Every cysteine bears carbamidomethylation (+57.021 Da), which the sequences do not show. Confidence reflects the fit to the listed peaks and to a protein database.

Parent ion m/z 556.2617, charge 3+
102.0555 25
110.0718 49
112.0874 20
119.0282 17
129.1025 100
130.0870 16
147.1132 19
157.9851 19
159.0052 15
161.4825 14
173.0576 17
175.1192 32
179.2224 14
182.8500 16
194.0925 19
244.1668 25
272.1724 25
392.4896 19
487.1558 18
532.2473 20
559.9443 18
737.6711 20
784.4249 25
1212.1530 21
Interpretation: no peptide assigned

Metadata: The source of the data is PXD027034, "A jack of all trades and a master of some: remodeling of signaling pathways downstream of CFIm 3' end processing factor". In terms of species, the sample is from Homo sapiens. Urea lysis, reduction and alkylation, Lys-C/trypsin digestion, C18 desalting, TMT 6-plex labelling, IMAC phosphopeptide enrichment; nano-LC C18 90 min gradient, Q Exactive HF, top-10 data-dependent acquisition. Recorded for this sample: material: cultured cells (cell line). Measurements were performed with Q Exactive HF as the instrument.